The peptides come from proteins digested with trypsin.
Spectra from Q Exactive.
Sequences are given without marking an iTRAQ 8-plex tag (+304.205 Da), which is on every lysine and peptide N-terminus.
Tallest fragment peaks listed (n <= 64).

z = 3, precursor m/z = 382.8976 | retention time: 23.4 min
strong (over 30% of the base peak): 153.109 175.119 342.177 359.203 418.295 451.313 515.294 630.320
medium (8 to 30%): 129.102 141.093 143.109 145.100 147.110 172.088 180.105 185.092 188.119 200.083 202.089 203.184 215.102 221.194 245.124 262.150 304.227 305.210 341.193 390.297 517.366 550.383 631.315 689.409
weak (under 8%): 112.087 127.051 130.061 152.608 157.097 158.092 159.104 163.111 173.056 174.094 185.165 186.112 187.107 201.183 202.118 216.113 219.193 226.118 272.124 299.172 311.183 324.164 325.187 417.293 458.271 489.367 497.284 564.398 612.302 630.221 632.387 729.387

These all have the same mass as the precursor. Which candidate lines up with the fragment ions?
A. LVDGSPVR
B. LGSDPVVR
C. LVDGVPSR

Choose C, LVDGVPSR. Matched b and y ions: 9 for A, 3 for B and 12 for C.

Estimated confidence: 99%
What each peak is: {"imm(R-NH3)": 112.087, "int. GV-CO": 129.102, "int. GV": 157.097, "y1-NH3": 158.092, "int. DG": 173.056, "y1": 175.119, "y3 2+": 180.105, "int. PS": 185.092, "int. VD-CO": 187.107, "int. VD": 215.102, "y2-NH3": 245.124, "y2": 262.150, "int. VDG": 272.124, "whole tag": 305.210, "y3-H2O": 341.193, "y3-NH3": 342.177, "y3": 359.203, "a1": 390.297, "b1": 418.295, "y4": 458.271, "a2": 489.367, "y5-H2O": 497.284, "y5": 515.294, "b2": 517.366, "y6-H2O": 612.302, "y6": 630.320, "b3": 632.387, "b4": 689.409, "y7": 729.387}